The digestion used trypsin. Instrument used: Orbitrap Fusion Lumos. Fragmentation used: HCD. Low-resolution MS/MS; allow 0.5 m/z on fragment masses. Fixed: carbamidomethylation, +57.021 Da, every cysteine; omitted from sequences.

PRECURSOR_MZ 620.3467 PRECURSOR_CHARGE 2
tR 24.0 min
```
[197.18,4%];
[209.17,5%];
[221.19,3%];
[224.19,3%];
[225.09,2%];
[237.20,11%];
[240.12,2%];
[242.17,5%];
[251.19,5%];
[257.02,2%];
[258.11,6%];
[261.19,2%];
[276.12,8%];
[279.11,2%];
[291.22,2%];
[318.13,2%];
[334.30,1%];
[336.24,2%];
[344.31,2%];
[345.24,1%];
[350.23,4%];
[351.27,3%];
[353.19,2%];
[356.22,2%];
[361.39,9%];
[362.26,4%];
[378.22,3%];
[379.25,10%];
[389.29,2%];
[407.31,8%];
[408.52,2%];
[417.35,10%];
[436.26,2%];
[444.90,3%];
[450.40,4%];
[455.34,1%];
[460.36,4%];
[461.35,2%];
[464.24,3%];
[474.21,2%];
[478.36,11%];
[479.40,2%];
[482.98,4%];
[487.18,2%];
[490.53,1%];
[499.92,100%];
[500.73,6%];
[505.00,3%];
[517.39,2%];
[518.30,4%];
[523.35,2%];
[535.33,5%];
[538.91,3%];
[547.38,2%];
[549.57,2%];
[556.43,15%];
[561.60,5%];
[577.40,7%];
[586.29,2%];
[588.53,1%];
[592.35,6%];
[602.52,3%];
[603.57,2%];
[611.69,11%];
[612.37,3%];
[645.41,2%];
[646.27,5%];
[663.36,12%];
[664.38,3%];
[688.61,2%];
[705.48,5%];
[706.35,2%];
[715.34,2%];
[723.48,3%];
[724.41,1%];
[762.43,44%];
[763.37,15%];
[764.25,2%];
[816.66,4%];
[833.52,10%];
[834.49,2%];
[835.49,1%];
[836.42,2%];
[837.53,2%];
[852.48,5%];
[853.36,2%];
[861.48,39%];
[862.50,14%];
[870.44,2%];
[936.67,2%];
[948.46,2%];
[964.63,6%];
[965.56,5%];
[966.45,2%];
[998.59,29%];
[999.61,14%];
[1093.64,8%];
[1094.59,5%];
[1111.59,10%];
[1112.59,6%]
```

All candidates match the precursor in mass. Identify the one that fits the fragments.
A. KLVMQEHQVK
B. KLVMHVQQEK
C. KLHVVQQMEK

C, i.e. KLHVVQQMEK.

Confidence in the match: 0.99
Fragment matches: 224.19 is b2-H2O; 242.17 is b2; 276.12 is y2; 361.39 is b3-H2O; 379.25 is b3; 407.31 is y3; 417.35 is b7 2+; 450.40 is a4; 460.36 is b4-H2O; 478.36 is b4; 479.40 is b4 isotope; 499.92 is y8 2+; 518.30 is y4-NH3; 535.33 is y4; 556.43 is y9 2+; 577.40 is b5; 611.69 is p-H2O 2+; 663.36 is y5; 664.38 is y5 isotope; 705.48 is b6; 706.35 is b6 isotope; 762.43 is y6; 763.37 is y6 isotope; 833.52 is b7; 834.49 is b7 isotope; 861.48 is y7; 862.50 is y7 isotope; 964.63 is b8; 998.59 is y8; 999.61 is y8 isotope; 1111.59 is y9; 1112.59 is y9 isotope